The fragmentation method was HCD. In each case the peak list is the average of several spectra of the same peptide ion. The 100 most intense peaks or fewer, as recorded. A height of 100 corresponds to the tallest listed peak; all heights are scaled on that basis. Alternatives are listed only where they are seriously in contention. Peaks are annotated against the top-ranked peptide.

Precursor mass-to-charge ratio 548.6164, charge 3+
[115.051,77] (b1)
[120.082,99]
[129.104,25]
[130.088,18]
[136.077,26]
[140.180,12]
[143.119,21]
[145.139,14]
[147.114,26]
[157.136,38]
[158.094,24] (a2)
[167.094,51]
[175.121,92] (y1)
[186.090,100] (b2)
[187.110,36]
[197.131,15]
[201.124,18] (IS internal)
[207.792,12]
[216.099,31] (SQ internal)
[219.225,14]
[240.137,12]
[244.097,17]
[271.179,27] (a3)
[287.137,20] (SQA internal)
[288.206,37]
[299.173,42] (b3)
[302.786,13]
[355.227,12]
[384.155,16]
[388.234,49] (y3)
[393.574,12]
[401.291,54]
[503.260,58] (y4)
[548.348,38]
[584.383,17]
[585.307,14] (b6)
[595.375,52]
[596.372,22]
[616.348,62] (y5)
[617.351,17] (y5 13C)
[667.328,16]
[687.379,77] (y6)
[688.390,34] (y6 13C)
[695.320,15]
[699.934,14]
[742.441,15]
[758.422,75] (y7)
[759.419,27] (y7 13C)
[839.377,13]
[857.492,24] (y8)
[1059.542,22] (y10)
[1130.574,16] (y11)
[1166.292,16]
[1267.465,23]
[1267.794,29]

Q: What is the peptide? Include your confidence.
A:
1. [Carbamyl]-AAISQASDVAALDNVR | firm